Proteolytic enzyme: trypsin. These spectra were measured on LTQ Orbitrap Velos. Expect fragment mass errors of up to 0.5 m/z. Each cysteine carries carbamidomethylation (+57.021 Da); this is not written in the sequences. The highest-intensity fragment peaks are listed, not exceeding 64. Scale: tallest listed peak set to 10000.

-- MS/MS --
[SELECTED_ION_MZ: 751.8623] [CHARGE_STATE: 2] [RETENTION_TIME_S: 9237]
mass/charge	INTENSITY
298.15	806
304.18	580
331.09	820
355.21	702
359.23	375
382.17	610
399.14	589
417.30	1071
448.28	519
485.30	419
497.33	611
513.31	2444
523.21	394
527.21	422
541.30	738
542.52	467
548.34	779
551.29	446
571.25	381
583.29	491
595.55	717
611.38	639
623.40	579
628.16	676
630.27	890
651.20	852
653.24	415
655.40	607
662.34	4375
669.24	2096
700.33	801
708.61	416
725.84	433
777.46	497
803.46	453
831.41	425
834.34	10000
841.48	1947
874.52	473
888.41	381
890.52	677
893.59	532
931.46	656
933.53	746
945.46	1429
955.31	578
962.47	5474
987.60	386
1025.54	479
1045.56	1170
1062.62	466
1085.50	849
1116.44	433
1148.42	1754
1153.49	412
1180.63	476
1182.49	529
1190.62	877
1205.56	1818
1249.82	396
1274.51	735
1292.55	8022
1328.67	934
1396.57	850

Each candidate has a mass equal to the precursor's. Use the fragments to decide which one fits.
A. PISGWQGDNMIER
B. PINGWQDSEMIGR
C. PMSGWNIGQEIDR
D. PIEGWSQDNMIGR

Answer: A, PISGWQGDNMIER.

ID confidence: near certain
Peaks accounted for:
298.15: b3
304.18: y2
355.21: b4
417.30: y3
513.31: a5
523.21: b5-H2O
541.30: b5
548.34: y4
662.34: y5
669.24: b6
777.46: y6
834.34: y7
841.48: b8
945.46: y8-NH3
955.31: b9
962.47: y8
1148.42: y9
1182.49: b11-NH3
1205.56: y10
1274.51: y11-H2O
1292.55: y11
1328.67: b12